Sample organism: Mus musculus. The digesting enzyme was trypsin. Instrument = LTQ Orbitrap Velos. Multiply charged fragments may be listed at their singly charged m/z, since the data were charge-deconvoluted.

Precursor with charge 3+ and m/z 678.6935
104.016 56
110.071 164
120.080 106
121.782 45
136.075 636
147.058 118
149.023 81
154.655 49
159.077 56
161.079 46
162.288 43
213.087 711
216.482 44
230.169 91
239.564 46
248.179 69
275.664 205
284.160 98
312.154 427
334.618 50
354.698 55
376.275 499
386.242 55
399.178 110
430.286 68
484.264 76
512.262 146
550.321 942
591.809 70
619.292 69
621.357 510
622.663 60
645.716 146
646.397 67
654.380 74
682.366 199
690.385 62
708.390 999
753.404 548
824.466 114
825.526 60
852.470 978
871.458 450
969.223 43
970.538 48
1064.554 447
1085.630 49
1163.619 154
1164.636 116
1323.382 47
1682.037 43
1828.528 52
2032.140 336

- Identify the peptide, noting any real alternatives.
  GFGHIGIAVPDVYSAC(pam)K(tmt)
Posterior probability: 0.99

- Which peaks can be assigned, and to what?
  376.275 y1
550.321 y2
275.664 y2^2
621.357 y3
708.390 y4
354.698 y4^2
871.458 y5
591.809 y8^2
399.178 b4
512.262 b5
682.366 b7
753.404 b8
852.470 b9
1064.554 b11
1163.619 b12
690.385 y4-18
484.264 a5
159.077 internal-SA
213.087 internal-PD
312.154 internal-VPD
110.071 imm(H)
120.080 imm(F)
136.075 imm(Y)
230.169 whole tag